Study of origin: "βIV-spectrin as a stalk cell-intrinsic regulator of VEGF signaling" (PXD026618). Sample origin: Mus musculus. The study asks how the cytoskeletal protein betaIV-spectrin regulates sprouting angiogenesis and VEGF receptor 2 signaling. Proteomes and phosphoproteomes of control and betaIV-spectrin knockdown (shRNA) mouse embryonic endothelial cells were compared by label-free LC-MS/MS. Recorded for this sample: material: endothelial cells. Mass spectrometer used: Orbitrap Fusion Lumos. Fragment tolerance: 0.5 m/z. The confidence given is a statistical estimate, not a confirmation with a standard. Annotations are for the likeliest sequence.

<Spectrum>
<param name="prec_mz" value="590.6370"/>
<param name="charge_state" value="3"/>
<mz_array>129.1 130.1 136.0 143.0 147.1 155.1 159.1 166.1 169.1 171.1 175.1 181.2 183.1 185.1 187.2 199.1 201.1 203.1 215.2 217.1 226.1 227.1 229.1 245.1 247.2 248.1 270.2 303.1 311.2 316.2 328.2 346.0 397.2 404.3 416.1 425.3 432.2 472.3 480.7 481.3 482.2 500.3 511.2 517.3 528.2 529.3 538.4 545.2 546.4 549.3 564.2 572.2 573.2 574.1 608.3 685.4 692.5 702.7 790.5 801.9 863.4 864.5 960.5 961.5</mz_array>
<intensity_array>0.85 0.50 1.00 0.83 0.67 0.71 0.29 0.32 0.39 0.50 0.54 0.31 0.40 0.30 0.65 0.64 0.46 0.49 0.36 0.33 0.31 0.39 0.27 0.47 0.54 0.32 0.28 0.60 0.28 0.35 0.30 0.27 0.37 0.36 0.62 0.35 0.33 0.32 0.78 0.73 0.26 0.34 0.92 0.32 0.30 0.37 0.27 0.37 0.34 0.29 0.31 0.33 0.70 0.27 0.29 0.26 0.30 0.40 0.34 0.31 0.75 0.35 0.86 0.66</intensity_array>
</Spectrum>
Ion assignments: none made
Potential peptides: no peptide assigned
Neutral mass: 1768.889 Da